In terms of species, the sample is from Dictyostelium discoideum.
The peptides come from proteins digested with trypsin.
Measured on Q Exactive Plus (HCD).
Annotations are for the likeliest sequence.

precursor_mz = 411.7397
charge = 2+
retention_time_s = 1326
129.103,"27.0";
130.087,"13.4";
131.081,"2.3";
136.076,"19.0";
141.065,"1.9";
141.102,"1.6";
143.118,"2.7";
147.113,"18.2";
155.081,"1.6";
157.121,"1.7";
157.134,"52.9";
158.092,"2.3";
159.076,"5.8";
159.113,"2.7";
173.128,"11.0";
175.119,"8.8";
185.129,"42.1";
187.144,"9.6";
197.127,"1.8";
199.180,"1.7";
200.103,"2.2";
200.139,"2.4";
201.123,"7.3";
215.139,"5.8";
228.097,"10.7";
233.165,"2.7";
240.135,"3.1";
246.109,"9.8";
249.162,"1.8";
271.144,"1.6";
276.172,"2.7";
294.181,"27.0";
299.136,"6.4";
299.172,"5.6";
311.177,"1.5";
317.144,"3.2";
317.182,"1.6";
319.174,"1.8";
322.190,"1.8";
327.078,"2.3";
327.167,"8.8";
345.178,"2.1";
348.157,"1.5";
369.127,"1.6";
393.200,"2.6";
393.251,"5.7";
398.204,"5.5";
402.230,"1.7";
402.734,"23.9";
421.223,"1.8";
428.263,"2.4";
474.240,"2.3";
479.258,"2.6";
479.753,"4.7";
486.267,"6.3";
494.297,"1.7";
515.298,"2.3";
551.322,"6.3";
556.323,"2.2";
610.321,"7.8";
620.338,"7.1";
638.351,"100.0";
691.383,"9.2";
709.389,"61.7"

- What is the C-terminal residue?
  K (lysine).

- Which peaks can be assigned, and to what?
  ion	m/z
y1	147.11
y2	294.18
y3	393.25
y4	494.30
y5	551.32
y6	638.35
y7	709.39
b2	185.13
y1-H2O	129.10
y1-NH3	130.09
y2-H2O	276.17
y6-H2O	620.34
y7-H2O	691.38
a2	157.13
precursor-H2O^2	402.73
AS-CO internal	131.08
AS-H2O internal	141.07
AS internal	159.08
TV-CO internal	173.13
TV internal	201.12
SGT-H2O internal	228.10
SGT internal	246.11
ASGT internal	317.14
SGTV internal	345.18

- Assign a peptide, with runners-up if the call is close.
  1. IASGTVFK [confident]

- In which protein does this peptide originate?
  Uncharacterized protein (rsc12, Q54Y53), residues 991 to 998 (not unique: other genes encoding it, 1).

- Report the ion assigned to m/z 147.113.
  m/z: 147.113 | Ion: y1 | Description: the last residue (K), charge 1+

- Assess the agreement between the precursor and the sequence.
  Theory gives m/z 411.7396; the error is then +0.2 ppm.

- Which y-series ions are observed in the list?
  y1, y2, y3, y4, y5, y6 and y7.